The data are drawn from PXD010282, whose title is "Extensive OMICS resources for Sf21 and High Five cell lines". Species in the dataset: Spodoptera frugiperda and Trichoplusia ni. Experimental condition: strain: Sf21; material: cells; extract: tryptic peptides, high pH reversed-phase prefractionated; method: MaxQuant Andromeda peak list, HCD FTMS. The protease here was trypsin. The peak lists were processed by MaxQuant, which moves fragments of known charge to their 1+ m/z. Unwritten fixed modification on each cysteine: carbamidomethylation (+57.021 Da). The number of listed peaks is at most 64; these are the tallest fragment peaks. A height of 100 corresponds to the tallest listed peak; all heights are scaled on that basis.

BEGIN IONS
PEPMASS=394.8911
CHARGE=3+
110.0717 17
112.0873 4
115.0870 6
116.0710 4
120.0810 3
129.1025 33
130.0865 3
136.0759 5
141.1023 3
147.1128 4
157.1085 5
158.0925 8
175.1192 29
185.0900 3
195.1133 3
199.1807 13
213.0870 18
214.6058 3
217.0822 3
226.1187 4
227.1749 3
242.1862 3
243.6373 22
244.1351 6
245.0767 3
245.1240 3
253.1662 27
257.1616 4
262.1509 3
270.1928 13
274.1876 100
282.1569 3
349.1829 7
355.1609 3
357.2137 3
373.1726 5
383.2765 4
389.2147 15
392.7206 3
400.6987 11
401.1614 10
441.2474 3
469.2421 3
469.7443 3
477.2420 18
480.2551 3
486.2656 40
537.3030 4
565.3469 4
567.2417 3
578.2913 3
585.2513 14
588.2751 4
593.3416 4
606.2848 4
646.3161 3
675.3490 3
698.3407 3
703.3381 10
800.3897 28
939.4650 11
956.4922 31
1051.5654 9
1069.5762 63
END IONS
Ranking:
1. ILRPPEGASSR	0.99
Modifications: none | Molecular formula: C50H87N17O16 | Measured neutral mass: 1181.651 Da | Stretches of unproven order: G7-A8
Assignments: 1069.5762 is y10, 956.4922 is y9, 175.1192 is y1, 800.3897 is y8, 477.2420 is y5, 389.2147 is parent-NH3 3+, 199.1807 is a2, 400.6987 is y8 2+, 939.4650 is y9-NH3, 703.3381 is y7, 1051.5654 is y10-H2O, 158.0925 is y1-NH3, 349.1829 is y3, 157.1085 is y1-H2O, 112.0873 is Imm-R-NH3, 606.2848 is y6, 383.2765 is b3, 588.2751 is y6-H2O, 480.2551 is int(RPPE), 469.7443 is y9-H2O 2+, 262.1509 is y2, 245.1240 is y2-NH3, 227.1749 is b2, 355.1609 is int(PEGA)